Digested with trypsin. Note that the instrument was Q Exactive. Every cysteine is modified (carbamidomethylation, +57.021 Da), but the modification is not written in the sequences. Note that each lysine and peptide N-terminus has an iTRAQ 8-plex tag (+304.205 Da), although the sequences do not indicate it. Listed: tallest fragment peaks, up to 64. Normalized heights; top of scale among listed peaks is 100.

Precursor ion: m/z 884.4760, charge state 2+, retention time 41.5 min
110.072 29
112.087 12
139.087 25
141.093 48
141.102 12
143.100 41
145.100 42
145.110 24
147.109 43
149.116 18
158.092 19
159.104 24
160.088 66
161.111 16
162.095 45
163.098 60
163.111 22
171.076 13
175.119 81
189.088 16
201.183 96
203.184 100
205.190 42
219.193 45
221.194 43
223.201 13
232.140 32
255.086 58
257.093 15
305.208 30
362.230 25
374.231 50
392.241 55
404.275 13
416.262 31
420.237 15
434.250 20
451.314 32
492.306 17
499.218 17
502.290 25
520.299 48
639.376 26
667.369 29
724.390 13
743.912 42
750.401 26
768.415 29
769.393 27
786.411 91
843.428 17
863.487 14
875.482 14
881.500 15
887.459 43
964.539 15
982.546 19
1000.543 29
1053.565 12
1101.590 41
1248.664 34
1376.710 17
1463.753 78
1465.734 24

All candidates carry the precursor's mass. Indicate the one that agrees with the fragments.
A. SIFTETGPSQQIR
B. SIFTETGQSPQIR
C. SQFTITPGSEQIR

The answer is SQFTITPGSEQIR, option C. Matched b and y ions per candidate: 4 for A, 4 for B and 14 for C.

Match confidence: 0.99
Identified fragments: y1+ (175.119) | y3+ (416.262) | y7+ (786.411) | y8+ (887.459) | y9+ (1000.543) | y10+ (1101.590) | y11+ (1248.664) | y12+ (1376.710) | b1+ (392.241) | b2+ (520.299) | b3+ (667.369) | b4+ (768.415) | b5+ (881.500) | b6+ (982.546) | y1-NH3+ (158.092) | y7-NH3+ (769.393) | b2-H2O+ (502.290) | b4-H2O+ (750.401) | b5-H2O+ (863.487) | b6-H2O+ (964.539) | b11-NH3+ (1463.753) | a2+ (492.306) | a3+ (639.376) | p-H2O++ (875.482) | immonium R-NH3 (112.087)